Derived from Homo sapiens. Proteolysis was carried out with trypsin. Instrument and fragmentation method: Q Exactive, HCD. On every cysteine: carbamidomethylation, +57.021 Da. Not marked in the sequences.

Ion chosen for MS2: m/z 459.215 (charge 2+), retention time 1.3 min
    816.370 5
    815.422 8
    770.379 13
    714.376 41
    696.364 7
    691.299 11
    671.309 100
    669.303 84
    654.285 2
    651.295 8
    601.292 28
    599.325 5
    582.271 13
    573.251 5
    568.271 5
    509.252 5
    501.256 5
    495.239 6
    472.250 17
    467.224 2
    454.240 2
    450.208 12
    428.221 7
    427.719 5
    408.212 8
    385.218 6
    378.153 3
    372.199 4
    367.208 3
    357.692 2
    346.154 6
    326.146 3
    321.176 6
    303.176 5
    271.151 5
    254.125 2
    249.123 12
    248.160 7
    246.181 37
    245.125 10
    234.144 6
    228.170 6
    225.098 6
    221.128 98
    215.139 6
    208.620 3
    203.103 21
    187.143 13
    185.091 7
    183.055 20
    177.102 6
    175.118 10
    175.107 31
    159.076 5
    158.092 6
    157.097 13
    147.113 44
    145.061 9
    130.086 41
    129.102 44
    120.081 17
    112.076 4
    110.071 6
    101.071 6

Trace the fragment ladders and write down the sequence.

The precursor is at m/z 459.215, its charge is 2+, and its neutral mass is 916.415 Da.

The y-ion series, read from the C-terminus, with a start of 19.018 (water plus a proton):
y1 147.113: +128.095 = K
y2 234.144: +87.031 = S
y3 321.176: +87.032 = S
y4 408.212: +87.036 = S
y5 495.239: +87.027 = S
y6 582.271: +87.032 = S
y7 669.303: +87.032 = S
y8 816.370: +147.067 = F
End of the y ladder to MH+: 101.05 = T

Answer: the peptide is TFSSSSSSK, with calculated mass 916.414 Da.

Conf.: near certain
Fragment matches:
immonium F 120.08
y1-H2O 129.10
y1-NH3 130.09
y1 147.11
a2 221.13
y2 234.14
b2 249.12
y3 321.18
y7-H2O 2+ 326.15
y4 408.21
precursor-H2O 2+ 450.21
y5 495.24
y6 582.27
y7-H2O 651.30
y7 669.30
y8 816.37